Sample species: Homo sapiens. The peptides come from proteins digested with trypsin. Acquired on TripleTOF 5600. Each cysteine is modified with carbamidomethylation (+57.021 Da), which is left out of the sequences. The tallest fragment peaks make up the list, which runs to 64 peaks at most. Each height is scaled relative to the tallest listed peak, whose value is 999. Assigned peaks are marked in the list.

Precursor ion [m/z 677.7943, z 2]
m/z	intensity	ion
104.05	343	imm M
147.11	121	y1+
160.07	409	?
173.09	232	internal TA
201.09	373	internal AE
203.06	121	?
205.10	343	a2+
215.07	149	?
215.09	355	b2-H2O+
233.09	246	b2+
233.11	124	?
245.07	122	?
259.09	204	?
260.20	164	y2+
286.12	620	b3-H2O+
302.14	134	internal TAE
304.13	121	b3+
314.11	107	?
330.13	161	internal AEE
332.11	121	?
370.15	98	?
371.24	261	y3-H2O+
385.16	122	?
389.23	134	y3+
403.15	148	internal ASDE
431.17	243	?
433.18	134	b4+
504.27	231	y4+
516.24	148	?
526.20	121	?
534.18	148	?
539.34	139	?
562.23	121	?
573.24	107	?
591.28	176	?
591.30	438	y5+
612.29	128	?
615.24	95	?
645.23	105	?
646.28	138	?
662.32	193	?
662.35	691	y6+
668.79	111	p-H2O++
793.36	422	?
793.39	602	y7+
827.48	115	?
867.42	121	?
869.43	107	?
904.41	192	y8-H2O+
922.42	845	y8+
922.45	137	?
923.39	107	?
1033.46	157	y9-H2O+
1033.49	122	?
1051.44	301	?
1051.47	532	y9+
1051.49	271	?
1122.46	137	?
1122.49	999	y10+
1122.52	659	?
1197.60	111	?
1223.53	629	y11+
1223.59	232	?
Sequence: MTAEEMASDELK
ID confidence: 99%
Elemental formula: C54H91N13O23S2 | Precursor error: -3.8 ppm | Protein: Transcription elongation factor A protein 1 (TCEA1, P23193) | Residues: 223-234 | Protein's organism: Homo sapiens | Stretches of unproven order: none